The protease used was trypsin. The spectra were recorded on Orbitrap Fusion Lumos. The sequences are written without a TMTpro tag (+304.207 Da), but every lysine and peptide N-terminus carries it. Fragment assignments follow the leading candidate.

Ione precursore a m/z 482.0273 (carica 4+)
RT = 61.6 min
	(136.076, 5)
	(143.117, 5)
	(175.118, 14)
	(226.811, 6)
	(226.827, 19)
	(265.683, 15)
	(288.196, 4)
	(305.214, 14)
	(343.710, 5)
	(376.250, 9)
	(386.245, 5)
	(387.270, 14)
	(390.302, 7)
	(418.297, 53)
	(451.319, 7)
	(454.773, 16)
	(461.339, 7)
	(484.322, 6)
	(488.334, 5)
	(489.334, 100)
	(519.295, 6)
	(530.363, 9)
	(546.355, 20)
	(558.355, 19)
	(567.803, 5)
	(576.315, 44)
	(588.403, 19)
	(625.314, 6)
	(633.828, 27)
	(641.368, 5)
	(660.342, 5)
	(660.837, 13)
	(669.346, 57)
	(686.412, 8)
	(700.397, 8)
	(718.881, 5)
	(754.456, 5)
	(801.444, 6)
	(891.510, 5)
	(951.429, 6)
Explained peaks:
175.118  y1 +R
387.270  y3 +VL
386.245  y6 2+ +LRD
454.773  y7 2+ +H
519.295  y8 2+ +E
576.315  y9 2+ +N
633.828  y10 2+ +D
669.346  y11 2+ +A
718.881  y12 2+ +V
418.297  b1 +L
489.334  b2 +A
588.403  b3 +V
641.368  y5-NH3
754.456  y6-NH3
891.510  y7-NH3
567.803  y9-NH3 2+
625.314  y10-NH3 2+
660.342  y11-H2O 2+
660.837  y11-NH3 2+
390.302  a1
461.339  a2
305.214  intact tag
Putative peptide: LAVADNEHLRDVLR
Certainty: secure
PTMs: only the fixed ones | Formula: C77[13C]7H142N24[15N]2O25 | Monoisotopic mass: 1924.0815 Da | Precursor error: -0.7 ppm | Matched intensity: 72% | Precursor neutral mass: 1924.080 Da | Residues the ladder does not order: L9-D11, V12-L13